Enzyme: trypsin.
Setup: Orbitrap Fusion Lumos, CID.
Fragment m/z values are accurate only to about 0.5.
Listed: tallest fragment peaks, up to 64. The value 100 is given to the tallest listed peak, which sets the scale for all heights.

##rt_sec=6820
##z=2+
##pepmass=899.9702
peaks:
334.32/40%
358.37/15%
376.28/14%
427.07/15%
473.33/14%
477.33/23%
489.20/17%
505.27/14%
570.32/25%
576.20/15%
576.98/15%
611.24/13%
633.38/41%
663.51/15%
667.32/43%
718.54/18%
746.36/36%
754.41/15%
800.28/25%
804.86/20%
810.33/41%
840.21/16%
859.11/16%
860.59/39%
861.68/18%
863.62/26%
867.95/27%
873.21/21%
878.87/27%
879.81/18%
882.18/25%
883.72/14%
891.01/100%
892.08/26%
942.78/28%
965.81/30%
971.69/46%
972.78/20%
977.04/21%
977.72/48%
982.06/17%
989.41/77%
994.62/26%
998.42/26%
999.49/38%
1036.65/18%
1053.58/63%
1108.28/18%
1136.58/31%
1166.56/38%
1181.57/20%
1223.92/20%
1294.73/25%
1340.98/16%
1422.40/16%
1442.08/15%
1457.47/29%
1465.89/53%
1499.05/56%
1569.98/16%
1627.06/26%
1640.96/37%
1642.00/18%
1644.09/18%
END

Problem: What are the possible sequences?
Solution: (tmt)-AGFQLNEFSSSGLGR
Assignment confidence: 99%
Other candidates: none

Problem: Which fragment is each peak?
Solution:
358.37	b2
477.33	a3
489.20	y5
505.27	b3
576.20	y6
633.38	b4
663.51	y7
718.54	a5
746.36	b5
810.33	y8
860.59	b6
861.68	b6 isotope
891.01	precursor-H2O(2+)
989.41	b7
1053.58	y10
1136.58	b8
1166.56	y11
1294.73	y12
1499.05	y14

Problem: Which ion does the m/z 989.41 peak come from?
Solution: At m/z 989.41: b7, corresponding to the first 7 residues (AGFQLNE), charge 1+.

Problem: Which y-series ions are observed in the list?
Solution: y5, y6, y7, y8, y10, y11, y12 and y14.